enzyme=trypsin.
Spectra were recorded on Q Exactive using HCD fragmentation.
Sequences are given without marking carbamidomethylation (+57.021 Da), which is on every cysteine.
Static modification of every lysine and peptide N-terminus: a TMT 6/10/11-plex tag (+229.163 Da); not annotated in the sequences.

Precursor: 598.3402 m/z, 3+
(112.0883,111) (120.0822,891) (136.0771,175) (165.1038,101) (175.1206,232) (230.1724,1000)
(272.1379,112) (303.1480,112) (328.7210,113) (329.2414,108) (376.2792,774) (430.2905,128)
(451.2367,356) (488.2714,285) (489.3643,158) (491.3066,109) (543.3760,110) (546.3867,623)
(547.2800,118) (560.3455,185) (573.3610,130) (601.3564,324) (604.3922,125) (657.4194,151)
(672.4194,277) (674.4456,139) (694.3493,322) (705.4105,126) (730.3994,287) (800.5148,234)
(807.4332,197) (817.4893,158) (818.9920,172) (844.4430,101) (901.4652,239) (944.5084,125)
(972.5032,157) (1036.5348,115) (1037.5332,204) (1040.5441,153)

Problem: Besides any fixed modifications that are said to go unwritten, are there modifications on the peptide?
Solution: Negative.

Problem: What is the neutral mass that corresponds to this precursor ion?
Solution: 1791.999 Da, found by subtracting 1.00728 from the m/z and multiplying the difference by 3.

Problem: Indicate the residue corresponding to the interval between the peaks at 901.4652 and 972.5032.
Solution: The residue matching the gap of 71.0380 is alanine (A), residue mass 71.0371.

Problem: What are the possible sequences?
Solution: NSGIENGAFQGLK (99%)

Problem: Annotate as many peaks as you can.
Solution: immonium F = 120.0822, intact tag = 230.1724, y(1) = 376.2792, b(3) = 488.2714, y(2) = 489.3643, y(3) = 546.3867, a(4) = 573.3610, b(4) = 601.3564, y(4)-NH3 = 657.4194, y(4) = 674.4456, b(5) = 730.3994, b(6) = 844.4430, b(7) = 901.4652, a(8) = 944.5084, b(8) = 972.5032

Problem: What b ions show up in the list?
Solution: b3, b4, b5, b6, b7 and b8.

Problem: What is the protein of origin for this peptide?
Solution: Decorin (Dcn, P28654, Mus musculus), residues 183 to 195.

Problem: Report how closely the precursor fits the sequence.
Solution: The m/z calculates to 598.3368, so the error is +5.7 ppm.